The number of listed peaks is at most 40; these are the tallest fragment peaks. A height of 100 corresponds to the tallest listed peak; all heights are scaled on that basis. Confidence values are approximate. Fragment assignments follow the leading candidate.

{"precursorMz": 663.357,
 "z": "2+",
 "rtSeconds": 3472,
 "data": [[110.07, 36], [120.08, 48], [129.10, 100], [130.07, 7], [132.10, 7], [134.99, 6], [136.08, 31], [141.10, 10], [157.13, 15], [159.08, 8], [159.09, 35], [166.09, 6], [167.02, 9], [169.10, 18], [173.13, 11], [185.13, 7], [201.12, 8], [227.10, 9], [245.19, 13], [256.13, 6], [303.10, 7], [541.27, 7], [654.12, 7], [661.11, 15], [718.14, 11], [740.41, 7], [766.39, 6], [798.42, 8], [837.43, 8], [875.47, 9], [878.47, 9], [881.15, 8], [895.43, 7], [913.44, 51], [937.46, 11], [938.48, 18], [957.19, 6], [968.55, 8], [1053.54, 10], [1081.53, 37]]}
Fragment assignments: 132.10 is y1 +L, 245.19 is y2 +L, 798.42 is b7, 913.44 is b8 +D, 1081.53 is b10 +PA, 541.27 is b10++, 895.43 is b8-H2O, 1053.54 is a10
Candidate peptides:
- TNRPDTLDPALL (high, 90%)
PTMs: none; Calculated mass: 1324.6987 Da; Matched intensity: 22%; Backbone bonds with an ion: 4 of 11; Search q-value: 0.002; Observed mass: 1324.699 Da

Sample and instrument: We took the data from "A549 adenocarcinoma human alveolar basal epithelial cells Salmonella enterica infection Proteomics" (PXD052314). The study's record names Escherichia coli and Homo sapiens. The study asks whether proteasome-derived peptides act as antimicrobial defense peptides and how proteasome composition changes during bacterial infection. A549 lung epithelial cells were infected with Salmonella enterica for 1 or 4 hours in triplicate and analysed by whole-cell shotgun proteomics, peptidomics of proteasome-derived peptides (MAPP) and proteasome pull-down proteomics. Experimental condition: strain: A549; material: cells. No digest: the peptides were measured without adding a protease. Note that the data were acquired on Orbitrap Exploris 480 with HCD fragmentation.